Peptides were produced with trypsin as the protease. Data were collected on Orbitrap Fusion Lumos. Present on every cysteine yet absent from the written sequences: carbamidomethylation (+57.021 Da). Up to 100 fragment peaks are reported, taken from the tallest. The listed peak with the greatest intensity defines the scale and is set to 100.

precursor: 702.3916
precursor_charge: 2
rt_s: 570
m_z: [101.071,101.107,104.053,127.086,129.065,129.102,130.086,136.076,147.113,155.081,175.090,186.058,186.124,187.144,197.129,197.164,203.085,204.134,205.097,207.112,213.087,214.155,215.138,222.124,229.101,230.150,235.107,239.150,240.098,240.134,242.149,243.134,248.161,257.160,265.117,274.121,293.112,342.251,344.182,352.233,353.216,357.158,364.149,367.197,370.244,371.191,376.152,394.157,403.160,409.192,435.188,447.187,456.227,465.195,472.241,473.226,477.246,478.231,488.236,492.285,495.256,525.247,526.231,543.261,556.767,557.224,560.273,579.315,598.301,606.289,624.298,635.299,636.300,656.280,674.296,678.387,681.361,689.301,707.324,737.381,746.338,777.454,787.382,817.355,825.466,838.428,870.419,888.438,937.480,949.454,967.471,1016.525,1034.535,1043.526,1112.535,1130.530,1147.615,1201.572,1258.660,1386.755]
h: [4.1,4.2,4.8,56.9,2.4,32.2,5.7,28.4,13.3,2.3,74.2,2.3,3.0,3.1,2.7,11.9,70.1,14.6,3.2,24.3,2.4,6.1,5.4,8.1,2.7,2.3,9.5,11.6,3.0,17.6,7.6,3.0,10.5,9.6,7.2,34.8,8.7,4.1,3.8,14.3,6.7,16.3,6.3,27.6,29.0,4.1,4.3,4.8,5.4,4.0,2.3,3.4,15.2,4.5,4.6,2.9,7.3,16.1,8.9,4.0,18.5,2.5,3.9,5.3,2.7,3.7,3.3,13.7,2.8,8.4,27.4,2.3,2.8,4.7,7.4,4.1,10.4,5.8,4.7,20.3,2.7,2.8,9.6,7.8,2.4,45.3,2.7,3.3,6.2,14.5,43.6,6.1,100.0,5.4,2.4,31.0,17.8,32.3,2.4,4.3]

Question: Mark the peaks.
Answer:
y1 +K	147.113
y2 +T	248.161
y4 +ML	492.285
y5 +S	579.315
y6 +V	678.387
y7 +V	777.454
y8 +C	937.480
y9 +P	1034.535
y10 +I	1147.615
b2 +KQ	257.160
b3 +I	370.244
b7	825.466
b9 +SM	1043.526
y1-18	129.102
y1-17	130.086
y2-18	230.150
y9-18	1016.525
y11-17	1258.660
b2-18	239.150
b2-17	240.134
b3-18	352.233
b3-17	353.216
a1	101.107
a3	342.251
internal PCV	357.158
internal PCVV	456.227
internal PCVVS	543.261
internal PCVVSM	674.296
immonium Q	101.071
immonium M	104.053

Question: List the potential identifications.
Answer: KQIPCVVSMLTK
Estimated confidence: 0.99
Next best: none in contention